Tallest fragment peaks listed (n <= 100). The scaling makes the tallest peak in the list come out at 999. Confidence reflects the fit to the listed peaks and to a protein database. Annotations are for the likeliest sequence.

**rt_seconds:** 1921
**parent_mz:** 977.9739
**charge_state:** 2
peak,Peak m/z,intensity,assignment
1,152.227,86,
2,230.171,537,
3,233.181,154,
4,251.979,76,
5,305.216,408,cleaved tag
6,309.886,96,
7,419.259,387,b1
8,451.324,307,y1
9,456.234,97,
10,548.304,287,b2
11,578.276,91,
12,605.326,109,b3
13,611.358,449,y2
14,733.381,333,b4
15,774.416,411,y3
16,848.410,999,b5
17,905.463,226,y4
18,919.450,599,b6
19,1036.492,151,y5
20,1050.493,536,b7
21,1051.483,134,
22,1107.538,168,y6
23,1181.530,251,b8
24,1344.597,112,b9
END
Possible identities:
* (tmtpro)-NEGQDAMMYC(cam)K(tmtpro): confident
Chemical formula: C69[13C]14H133N17[15N]4O26S3 | Precursor mass error: +4.5 ppm | Matched intensity: 82% | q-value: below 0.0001 | From protein: Neuroplastin (Nptn, P97300) | Position in protein: 249-259 | Measured neutral mass: 1953.933 Da

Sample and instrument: The origin of the sample is Mus musculus. Recorded for this sample: material: medial prefrontal cortex. The digest was prepared with trypsin. MS used: Orbitrap Fusion Lumos.